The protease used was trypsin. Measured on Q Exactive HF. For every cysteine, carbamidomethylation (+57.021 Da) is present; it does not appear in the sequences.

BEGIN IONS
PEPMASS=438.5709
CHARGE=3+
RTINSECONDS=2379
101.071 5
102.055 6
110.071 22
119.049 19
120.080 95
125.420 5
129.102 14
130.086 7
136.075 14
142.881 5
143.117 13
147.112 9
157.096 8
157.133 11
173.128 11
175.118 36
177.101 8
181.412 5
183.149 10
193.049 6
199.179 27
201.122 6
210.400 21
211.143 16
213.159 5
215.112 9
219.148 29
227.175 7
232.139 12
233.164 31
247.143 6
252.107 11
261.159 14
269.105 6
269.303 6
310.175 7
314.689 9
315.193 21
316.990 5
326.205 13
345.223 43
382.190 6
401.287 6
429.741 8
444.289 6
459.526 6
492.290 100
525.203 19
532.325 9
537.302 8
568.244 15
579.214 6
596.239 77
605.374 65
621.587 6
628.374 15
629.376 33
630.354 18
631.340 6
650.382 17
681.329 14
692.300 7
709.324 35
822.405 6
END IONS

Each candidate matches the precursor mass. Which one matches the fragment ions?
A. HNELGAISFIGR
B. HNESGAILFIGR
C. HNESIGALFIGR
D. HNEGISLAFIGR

Selected: B, HNESGAILFIGR.

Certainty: 0.99
What each peak is: 175.12 y1; 232.14 y2; 345.22 y3; 492.29 y4; 605.37 y5; 252.11 b2; 525.20 b5; 596.24 b6; 709.32 b7; 822.41 b8; 215.11 y2-NH3; 579.21 b6-NH3; 692.30 b7-NH3; 568.24 a6; 681.33 a7; 199.18 internal IL-CO; 227.18 internal IL; 233.16 internal LF-CO; 261.16 internal LF; 102.06 imm(E); 110.07 imm(H); 120.08 imm(F)